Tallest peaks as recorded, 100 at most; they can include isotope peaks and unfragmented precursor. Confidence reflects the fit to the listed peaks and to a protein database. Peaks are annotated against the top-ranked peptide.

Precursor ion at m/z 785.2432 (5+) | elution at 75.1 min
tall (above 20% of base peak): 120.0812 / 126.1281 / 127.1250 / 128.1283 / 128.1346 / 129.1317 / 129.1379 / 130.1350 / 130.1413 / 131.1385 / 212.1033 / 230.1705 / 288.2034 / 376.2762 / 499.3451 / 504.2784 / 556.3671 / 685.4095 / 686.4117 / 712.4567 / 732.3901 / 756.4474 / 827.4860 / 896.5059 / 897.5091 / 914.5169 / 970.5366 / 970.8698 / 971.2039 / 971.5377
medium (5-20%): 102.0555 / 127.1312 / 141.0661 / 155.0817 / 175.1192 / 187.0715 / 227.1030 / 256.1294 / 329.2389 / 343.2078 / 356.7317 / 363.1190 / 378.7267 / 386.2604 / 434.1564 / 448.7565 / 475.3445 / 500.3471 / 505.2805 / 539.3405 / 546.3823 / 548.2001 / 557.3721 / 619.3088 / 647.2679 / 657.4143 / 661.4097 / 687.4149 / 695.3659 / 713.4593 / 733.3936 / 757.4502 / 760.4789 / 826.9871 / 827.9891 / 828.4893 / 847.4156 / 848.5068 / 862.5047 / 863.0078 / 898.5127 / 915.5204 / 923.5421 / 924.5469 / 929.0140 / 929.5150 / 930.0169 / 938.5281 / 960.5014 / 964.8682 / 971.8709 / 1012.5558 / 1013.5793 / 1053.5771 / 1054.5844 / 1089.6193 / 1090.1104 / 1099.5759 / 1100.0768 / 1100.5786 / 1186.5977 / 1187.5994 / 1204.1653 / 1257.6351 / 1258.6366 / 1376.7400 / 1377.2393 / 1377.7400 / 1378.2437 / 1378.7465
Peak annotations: b5 685.4095, y22^3 13C 970.8698, b8-H2O 896.5059, whole tag 230.1705, y22^3 13C2 971.2039, y22^3 970.5366, b6 756.4474, y4 504.2784, reporter 129.1379, b7 827.4860, b5 13C 686.4117, reporter 130.1413, b8 914.5169, reporter 127.1250, reporter 129.1317, reporter 126.1281, b8-H2O 13C 897.5091, reporter 128.1283, y22^3 13C3 971.5377, y6 732.3901, b4 556.3671, reporter 128.1346, reporter 131.1385, internal PGTVK(tmt) 712.4567, y2 288.2034, b3 499.3451, reporter 130.1350, y1 175.1192, reporter 127.1312, y17^2 13C 1100.0768, y10 1186.5977, b6 13C 757.4502, y17^2 1099.5759, y14^2 13C 929.5150, b2 386.2604, y14^2 929.0140, b8 13C 915.5204, a5 657.4143, y6 13C 733.3936, y11 1257.6351, y10 13C 1187.5994, y17^2 13C2 1100.5786, b8-H2O 13C2 898.5127, y4 13C 505.2805, b5 13C2 687.4149, internal PGT 256.1294, internal PGTVK(tmt) 13C 713.4593, y8 960.5014, b1 329.2389, E immonium 102.0555, y7 847.4156, internal GE 187.0715, b7 13C 828.4893, internal PG 155.0817, y11 13C 1258.6366, y14^2 13C2 930.0169, y5 619.3088, b9 1013.5793, b3 13C 500.3471, b4 13C 557.3721, internal PE 227.1030
Match: (tmt)-VGLGEAASVPGTVK(tmt)PEDK(tmt)LEAPELDLDSELR
Chance of being right: 99%
Theoretical neutral mass: 3921.1555 Da
Error: +6.1 ppm
Cleavages seen: 20 of 30
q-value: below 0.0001
From protein: Titin (Ttn, A2ASS6)
Species: Mus musculus

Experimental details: The sample analysed here came from Mus musculus. Sample details: material: skeletal muscle. The protease here was trypsin. MS used: Q Exactive HF.